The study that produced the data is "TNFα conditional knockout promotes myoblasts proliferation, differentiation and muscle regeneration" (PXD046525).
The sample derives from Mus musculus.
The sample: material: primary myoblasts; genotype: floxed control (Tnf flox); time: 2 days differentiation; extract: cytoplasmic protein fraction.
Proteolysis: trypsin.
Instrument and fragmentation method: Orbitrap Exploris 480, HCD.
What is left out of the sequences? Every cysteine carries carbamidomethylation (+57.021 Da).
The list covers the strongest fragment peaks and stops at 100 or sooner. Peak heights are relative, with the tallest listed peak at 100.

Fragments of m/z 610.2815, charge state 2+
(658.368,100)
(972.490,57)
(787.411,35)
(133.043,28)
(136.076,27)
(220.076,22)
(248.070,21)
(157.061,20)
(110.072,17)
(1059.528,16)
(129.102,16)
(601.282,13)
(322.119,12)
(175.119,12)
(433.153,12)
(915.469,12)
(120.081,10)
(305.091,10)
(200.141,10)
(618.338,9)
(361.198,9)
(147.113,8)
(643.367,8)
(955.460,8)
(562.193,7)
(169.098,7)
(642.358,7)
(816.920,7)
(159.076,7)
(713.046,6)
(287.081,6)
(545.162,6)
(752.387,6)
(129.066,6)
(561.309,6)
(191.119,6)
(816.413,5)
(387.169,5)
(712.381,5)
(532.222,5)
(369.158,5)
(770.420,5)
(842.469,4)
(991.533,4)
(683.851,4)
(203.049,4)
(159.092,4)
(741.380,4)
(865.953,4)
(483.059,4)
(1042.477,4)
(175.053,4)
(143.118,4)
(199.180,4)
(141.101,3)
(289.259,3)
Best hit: CSGQEPSLWR
Reliability: confident, 99%
Calculated mass: 1218.5452 Da; Mass error: +2.7 ppm; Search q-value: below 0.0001; From protein: Lysyl oxidase homolog 3 (Loxl3, Q9Z175); Neutral mass: 1218.548 Da; Order not shown by the fragments: S7-L8
Peak annotations: a1 = 133.04, imm(W) = 159.09, y1 = 175.12, a2 = 220.08, b2 = 248.07, b3-H2O = 287.08, b3 = 305.09, y2 = 361.20, b4 = 433.15, b5-NH3 = 545.16, y4 = 561.31, b5 = 562.19, y5 = 658.37, y6 = 787.41, y7 = 915.47, y8-NH3 = 955.46, y8 = 972.49, y9 = 1059.53